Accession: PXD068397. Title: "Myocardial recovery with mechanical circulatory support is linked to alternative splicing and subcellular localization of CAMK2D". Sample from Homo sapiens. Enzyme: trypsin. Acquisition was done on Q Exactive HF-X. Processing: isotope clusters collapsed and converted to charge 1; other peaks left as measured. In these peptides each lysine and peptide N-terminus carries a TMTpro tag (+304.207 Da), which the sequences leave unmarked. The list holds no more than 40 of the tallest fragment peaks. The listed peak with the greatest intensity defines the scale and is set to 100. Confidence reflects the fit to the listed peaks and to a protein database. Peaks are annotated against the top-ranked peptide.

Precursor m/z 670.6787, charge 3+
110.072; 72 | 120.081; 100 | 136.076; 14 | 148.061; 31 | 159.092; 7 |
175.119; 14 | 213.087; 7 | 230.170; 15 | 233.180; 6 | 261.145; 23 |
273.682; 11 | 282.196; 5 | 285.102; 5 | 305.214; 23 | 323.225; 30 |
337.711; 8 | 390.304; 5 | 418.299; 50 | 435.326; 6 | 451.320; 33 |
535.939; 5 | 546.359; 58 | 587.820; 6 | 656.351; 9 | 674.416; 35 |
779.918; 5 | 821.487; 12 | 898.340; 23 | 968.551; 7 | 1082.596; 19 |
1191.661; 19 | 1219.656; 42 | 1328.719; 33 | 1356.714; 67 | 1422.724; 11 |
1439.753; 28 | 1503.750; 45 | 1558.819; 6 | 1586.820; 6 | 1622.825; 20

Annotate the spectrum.
y1 +E: 148.061
y2 +L: 261.145
b1 +L: 418.299
b2 +Q: 546.359
b3 +Q: 674.416
b4 +F: 821.487
b5 +F: 968.551
b6 +N: 1082.596
b7 +H: 1219.656
b8 +H: 1356.714
b9 +M[Oxidation]: 1503.750
b9-CH4SO: 1439.753
b10-CH4SO: 1586.820
a1: 390.304
a7: 1191.661
a8: 1328.719
internal-HM[Oxidation]: 285.102
immonium H: 110.072
immonium F: 120.081
tag ion: 305.214

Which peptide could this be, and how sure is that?
LQQFFNHHM[Oxidation]FVLE (0.95)

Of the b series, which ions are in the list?
b1, b2, b3, b4, b5, b6, b7, b8 and b9.